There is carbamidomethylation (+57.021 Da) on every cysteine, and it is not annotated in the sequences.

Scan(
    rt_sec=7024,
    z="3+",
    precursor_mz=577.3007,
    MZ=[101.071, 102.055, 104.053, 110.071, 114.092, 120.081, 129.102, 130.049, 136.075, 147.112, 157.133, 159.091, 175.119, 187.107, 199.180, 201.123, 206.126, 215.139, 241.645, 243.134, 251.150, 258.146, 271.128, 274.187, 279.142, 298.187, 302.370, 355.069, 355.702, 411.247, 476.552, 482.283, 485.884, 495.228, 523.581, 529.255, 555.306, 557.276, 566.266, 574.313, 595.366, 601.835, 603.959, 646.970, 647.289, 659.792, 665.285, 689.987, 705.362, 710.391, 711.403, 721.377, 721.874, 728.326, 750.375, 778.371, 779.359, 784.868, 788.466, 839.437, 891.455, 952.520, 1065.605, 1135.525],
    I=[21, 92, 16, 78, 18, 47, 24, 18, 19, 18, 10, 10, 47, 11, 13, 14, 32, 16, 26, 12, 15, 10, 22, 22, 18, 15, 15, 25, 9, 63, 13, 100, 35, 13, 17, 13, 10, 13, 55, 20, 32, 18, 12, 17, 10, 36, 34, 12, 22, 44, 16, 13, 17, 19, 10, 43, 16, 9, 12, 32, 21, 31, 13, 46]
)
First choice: [Formyl]-LEQEHLLEDIAHVR
Confidence: more likely than not, 80%
Alternatives: none close
Neutral mass: 1728.880 Da
Annotated peaks: 101.071 (immonium Q), 102.055 (immonium E), 110.071 (immonium H), 114.092 (a1), 175.119 (y1), 206.126 (y3 2+), 241.645 (y4 2+), 243.134 (a2), 251.150 (int. HL), 271.128 (b2), 274.187 (y2), 298.187 (y5 2+), 355.702 (y6 2+), 411.247 (y3), 482.283 (y4), 595.366 (y5), 601.835 (y10 2+), 665.285 (b5), 710.391 (y6), 711.403 (y6 13C), 721.377 (y12-H2O 2+), 721.874 (y12-NH3 2+), 750.375 (a6), 778.371 (b6), 839.437 (y7), 891.455 (b7), 952.520 (y8), 1065.605 (y9), 1135.525 (b9)

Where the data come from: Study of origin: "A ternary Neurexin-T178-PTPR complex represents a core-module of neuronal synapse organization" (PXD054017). The study covers Mus musculus and Rattus norvegicus. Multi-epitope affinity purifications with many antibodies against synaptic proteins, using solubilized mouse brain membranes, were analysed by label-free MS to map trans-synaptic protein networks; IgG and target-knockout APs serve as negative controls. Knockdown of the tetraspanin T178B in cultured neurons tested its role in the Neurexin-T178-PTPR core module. Sample conditions: material: brain membrane fraction; treatment: none (input membranes); method: Q Exactive HF-X, HCD top25. Digest: trypsin. The peptide ions were fragmented by HCD.